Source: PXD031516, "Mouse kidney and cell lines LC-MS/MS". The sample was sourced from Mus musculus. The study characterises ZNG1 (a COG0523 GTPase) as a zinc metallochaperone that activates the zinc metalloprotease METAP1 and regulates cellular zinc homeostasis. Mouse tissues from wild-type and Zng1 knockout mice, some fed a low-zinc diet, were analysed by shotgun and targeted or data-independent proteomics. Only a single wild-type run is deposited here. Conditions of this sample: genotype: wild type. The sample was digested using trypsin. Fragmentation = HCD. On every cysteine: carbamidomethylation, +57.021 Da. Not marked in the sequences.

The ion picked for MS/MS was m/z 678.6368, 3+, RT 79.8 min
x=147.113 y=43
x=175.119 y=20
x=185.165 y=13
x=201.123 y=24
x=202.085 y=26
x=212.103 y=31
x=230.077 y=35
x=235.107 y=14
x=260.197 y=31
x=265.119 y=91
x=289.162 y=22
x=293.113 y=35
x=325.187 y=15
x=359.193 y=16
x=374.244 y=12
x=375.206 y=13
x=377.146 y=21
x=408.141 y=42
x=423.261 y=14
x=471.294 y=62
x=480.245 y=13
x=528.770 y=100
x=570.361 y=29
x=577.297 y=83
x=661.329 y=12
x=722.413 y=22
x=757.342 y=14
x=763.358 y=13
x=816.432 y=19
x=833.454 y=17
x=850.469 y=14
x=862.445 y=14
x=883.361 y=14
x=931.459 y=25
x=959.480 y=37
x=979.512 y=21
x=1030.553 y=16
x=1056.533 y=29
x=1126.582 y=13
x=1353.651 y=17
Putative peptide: YEDICPSTHN[+0.9840]MDVPNIK (98%)
Mods: deamidation on N10; Precursor error: +0.8 ppm; Order not fixed by the main ion series: Y1-E2, P6-H9, M11-D12
Ions assigned: 265.119 a2, 471.294 y4, 147.113 y1, 408.141 b3, 293.113 b2, 260.197 y2, 570.361 y5, 931.459 y8, 816.432 y7, 1353.651 y12, 325.187 internal PNI, 757.342 y13^2+, 374.244 y3